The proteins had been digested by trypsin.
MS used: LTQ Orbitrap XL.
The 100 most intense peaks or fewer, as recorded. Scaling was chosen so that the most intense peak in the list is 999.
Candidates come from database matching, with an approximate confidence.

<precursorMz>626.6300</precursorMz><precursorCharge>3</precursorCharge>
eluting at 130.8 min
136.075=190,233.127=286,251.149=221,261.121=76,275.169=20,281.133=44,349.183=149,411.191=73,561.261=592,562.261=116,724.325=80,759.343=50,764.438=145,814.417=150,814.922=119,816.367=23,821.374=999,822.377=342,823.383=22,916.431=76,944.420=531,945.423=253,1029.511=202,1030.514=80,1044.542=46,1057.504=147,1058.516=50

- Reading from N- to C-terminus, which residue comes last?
  Arginine [R].

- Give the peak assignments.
  y3: 349.183
y5: 561.261
y5²⁺: 281.133
y6: 724.325
y7: 821.374
y7²⁺: 411.191
b5: 759.343
b6: 816.367
b7: 944.420
b8: 1057.504
a7: 916.431
a8: 1029.511
int. PY-CO: 233.127
int. PY: 261.121
imm Y: 136.075
y5 M+1: 562.261
y7 M+1: 822.377
y7 M+2: 823.383
b7 M+1: 945.423
a8 M+1: 1030.514
b8 M+1: 1058.516

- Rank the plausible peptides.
  YREFYGQLPYPDSSR (confidence 99%)

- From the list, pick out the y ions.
  y3, y5, y6 and y7.

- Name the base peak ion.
  m/z: 821.374 | Ion: y7 | Description: the last 7 residues (PYPDSSR), charge 1+

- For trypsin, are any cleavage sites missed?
  1 missed, following R2.

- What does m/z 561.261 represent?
  m/z 561.261 is y5: the last 5 residues (PDSSR), charge 1+.